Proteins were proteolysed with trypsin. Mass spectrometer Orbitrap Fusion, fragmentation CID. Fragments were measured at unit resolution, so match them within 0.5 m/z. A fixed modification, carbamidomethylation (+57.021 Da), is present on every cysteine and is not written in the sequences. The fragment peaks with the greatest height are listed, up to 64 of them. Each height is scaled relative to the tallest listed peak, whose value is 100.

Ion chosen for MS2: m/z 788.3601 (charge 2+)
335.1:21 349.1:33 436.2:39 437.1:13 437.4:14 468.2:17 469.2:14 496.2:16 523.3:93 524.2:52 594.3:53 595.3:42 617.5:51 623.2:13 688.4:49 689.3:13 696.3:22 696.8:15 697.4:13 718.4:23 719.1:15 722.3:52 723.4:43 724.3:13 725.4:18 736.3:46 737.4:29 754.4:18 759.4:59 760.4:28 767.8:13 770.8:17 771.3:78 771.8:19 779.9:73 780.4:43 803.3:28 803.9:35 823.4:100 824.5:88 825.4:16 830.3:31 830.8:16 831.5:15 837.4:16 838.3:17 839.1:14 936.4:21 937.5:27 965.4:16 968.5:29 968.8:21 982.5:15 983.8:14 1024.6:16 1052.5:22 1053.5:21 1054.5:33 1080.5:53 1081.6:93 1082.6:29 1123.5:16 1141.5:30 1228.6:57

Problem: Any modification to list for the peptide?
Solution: No reportable modification.

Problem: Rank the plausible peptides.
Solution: ANYFGSLTQASTCR
Conf.: 99%

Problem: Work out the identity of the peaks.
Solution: y(2) = 335.1 | b(3) = 349.1 | y(3) = 436.2 | y(3) M+1 = 437.1 | a(4) = 468.2 | b(4) = 496.2 | y(4) = 523.3 | y(5) = 594.3 | b(6)-NH3 = 623.2 | y(6) = 722.3 | b(7)-NH3 = 736.3 | y(7) = 823.4 | b(8)-NH3 = 837.4 | y(8) = 936.4 | b(9)-NH3 = 965.4 | b(9) = 982.5 | y(10) = 1080.5 | b(11)-NH3 = 1123.5

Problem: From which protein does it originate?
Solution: inositol-3-phosphate synthase (AB1Y20_023734, A0AB34JEP3), residues 328 to 341.